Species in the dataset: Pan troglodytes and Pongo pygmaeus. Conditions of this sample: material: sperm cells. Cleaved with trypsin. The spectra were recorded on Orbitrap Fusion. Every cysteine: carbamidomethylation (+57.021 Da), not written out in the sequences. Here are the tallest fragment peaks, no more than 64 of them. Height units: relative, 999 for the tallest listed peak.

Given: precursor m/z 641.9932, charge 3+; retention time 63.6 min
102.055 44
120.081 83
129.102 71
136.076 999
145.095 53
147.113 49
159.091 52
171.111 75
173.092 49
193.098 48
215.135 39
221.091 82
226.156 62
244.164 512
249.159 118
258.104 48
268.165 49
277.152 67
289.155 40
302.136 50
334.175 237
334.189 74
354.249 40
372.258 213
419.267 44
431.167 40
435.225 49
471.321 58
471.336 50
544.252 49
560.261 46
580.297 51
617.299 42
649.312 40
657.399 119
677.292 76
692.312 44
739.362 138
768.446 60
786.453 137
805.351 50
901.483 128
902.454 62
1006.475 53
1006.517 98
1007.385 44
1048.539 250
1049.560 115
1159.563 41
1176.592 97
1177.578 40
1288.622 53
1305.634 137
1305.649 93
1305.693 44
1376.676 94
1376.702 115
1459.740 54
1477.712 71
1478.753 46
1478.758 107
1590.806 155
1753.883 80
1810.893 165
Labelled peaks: 147.113 (y1 +K), 244.164 (y2 +P), 372.258 (y3 +K), 471.336 (y4 +V), 657.399 (y5 +W), 786.453 (y6 +E), 901.483 (y7 +D), 1048.539 (y8 +F), 1176.592 (y9 +Q), 1305.649 (y10 +E), 1376.676 (y11 +A), 1477.712 (y12 +T), 739.362 (y12^2), 1590.806 (y13 +L), 1753.883 (y14 +Y), 1810.893 (y15 +G), 171.111 (b2 +LG), 334.175 (b3 +Y), 129.102 (y1-18), 226.156 (y2-18), 354.249 (y3-18), 768.446 (y6-18), 1159.563 (y9-17), 580.297 (y9-17^2), 1288.622 (y10-17), 1459.740 (y12-18), 1006.475 (b9-17), 145.095 (internal TA-28), 173.092 (internal TA), 193.098 (internal GY-28), 221.091 (internal GY), 249.159 (internal YL-28), 258.104 (internal EQ), 277.152 (internal YL), 435.225 (internal GYLT), 102.055 (E immonium), 120.081 (F immonium), 136.076 (Y immonium), 159.091 (W immonium)
Interpretation: LGYLTAEQFDEWVKPK
Match confidence: confident, 99%
Runners-up: nothing close
Mods: none
Molecular formula: C91H134N20O26
Calculated monoisotopic mass: 1922.9778 Da
Matched intensity: 76%
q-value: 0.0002
Observed mass: 1922.958 Da
Order not shown by the fragments: none